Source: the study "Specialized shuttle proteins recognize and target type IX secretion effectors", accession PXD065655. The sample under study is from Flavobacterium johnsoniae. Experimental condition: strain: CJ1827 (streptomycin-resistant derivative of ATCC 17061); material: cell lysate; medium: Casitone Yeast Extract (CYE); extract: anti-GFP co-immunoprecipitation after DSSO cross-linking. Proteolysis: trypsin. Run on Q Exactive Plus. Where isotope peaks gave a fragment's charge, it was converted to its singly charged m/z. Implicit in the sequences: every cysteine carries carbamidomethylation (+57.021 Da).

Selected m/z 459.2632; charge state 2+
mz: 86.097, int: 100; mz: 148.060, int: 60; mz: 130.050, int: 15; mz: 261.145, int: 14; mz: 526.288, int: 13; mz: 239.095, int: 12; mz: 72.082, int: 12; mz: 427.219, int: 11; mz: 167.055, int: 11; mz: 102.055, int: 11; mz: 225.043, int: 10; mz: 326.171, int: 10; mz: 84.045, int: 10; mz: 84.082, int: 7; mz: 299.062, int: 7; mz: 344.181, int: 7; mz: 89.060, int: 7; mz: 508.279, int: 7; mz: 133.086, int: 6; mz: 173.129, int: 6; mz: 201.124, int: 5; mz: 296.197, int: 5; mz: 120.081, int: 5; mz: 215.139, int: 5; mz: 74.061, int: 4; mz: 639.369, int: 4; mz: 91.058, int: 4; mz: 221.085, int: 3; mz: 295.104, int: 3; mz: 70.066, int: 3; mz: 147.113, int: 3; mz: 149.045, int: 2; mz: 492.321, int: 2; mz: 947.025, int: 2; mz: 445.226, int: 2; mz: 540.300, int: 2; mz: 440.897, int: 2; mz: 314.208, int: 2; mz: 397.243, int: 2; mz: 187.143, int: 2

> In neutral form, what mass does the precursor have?
M = (m/z − 1.00728) × 2 = 916.512 Da.

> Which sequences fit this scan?
VTIETIIE
ID confidence: near certain
Could also be: none close

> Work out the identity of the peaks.
| m/z | ion |
|---|---|
| 148.06 | y1 |
| 261.15 | y2 |
| 201.12 | b2 |
| 314.21 | b3 |
| 130.05 | y1-H2O |
| 296.20 | b3-H2O |
| 526.29 | b5-H2O |
| 639.37 | b6-H2O |
| 173.13 | a2 |
| 187.14 | int(TI-CO) |
| 215.14 | int(TI) |
| 326.17 | int(TIE-H2O) |
| 344.18 | int(TIE) |
| 445.23 | int(TIET) |
| 72.08 | Imm-V |
| 74.06 | Imm-T |
| 84.05 | Imm-E-H2O |
| 86.10 | Imm-L/I |
| 102.06 | Imm-E |

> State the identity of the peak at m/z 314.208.
m/z 314.208, ion b3, the first 3 residues (VTI), charge 1+.

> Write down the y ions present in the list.
y1 and y2.

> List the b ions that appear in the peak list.
b2 and b3.